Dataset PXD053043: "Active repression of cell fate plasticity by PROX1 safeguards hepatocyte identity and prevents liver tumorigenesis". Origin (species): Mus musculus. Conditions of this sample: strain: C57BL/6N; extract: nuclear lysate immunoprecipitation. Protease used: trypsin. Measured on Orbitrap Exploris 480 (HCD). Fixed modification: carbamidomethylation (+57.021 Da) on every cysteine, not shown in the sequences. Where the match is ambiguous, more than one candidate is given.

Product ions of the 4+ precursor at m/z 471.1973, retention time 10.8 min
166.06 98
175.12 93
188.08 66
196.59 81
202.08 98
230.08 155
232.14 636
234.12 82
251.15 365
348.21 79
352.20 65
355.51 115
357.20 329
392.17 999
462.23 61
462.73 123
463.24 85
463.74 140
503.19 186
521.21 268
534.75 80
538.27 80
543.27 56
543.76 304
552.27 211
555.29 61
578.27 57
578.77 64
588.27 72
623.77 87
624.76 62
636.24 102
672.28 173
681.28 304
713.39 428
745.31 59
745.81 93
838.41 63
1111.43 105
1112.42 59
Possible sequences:
1) IHTGEKPYCCDECGR	99%
Modified residues: only the fixed ones | Molecular formula: C75H116N24O27S3 | Theoretical neutral mass: 1880.7604 Da | Cleavages seen: 10 of 14 | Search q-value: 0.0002 | Measured neutral mass: 1880.760 Da
Peak annotations: 175.12 y1 | 188.08 y3-NH3++ | 196.59 y3++ | 232.14 y2 | 251.15 b2 | 352.20 b3 | 392.17 y3 | 463.74 b8++ | 503.19 y4-H2O | 521.21 y4 | 534.75 b9-H2O++ | 538.27 b5 | 543.76 b9++ | 623.77 b10++ | 636.24 y5 | 672.28 b11-H2O++ | 681.28 b11++ | 745.81 b12++